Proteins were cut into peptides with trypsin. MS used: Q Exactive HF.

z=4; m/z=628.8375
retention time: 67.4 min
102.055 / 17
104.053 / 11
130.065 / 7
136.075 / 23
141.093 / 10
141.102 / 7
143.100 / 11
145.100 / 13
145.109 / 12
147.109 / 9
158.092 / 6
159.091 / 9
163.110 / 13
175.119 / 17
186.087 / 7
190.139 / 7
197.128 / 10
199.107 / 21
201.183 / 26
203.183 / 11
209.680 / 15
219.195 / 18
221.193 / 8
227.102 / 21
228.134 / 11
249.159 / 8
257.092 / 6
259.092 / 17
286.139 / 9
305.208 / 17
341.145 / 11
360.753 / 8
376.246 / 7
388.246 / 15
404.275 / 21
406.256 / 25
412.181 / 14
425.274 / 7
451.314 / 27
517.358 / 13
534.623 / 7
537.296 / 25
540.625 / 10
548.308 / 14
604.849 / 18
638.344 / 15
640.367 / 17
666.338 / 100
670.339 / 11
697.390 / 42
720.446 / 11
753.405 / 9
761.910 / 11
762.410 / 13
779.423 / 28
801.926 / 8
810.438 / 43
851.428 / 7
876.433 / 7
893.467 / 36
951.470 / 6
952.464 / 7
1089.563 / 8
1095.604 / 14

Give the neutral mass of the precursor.
That works out to 2511.321 Da: (m/z − 1.00728) × 4.

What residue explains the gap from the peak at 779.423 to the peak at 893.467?
Gap of 114.044 observed, consistent with residue mass 114.043 for asparagine (N).

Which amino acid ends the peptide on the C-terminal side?
Lysine (K)

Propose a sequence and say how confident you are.
- [iTRAQ8plex]-TMEINPENAIMDELRK[iTRAQ8plex], very high

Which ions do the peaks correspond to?
102.055: immonium E
104.053: immonium M
158.092: int. NA-CO
186.087: int. NA
199.107: int. PE-CO
227.102: int. PE
228.134: int. IN
305.208: intact tag
341.145: int. NPE
360.753: y3++
406.256: b1
412.181: int. PENA
425.274: y4++
451.314: y1
537.296: b2
540.625: y11+++
548.308: y6++
604.849: y7++
638.344: a3
640.367: y8++
666.338: b3
697.390: y9++
761.910: y10++
762.410: y10++ 13C
779.423: b4
801.926: y11-NH3++
810.438: y11++
876.433: b5-NH3
893.467: b5
1095.604: y6